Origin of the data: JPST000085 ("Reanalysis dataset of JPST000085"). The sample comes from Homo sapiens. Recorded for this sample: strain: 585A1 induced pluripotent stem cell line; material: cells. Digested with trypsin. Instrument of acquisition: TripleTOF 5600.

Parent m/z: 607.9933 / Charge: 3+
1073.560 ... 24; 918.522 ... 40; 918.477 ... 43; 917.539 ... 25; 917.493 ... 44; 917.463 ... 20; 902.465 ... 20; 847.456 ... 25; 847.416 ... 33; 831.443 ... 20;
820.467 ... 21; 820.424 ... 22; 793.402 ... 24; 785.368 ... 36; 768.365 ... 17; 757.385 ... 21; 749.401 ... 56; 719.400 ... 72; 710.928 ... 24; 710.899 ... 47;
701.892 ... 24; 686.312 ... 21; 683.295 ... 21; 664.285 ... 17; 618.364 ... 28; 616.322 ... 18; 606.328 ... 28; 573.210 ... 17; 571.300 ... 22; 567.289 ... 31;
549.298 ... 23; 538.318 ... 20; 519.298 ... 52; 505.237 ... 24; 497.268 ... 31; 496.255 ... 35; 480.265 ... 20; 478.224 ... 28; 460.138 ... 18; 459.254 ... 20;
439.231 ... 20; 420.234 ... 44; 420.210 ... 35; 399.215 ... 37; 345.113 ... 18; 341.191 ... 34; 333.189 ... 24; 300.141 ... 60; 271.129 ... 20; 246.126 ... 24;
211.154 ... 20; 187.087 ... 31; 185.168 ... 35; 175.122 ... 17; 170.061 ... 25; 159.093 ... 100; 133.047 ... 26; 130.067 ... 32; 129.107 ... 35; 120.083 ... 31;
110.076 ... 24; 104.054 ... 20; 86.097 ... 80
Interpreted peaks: 159.09 -> immonium W | 86.10 -> immonium L/I | 719.40 -> b6 | 300.14 -> int PAM | 749.40 -> y6 | 519.30 -> y4 | 917.49 -> y8 | 120.08 -> immonium F | 618.36 -> y5 | 333.19 -> y2 | 1073.56 -> b9 | 820.42 -> y7 | 459.25 -> y8 2+ | 104.05 -> immonium M
Potential peptides: {"IKGFSWWPAMVVSWK": 0.99}
Mods: none
Formula: C91H128N20O18S
Calculated mass: 1820.9436 Da
Bonds covered: 7 of 14
Protein match: DNA (cytosine-5)-methyltransferase 3B (DNMT3B, Q9UBC3)
Position in protein: 233-247
Observed mass: 1820.958 Da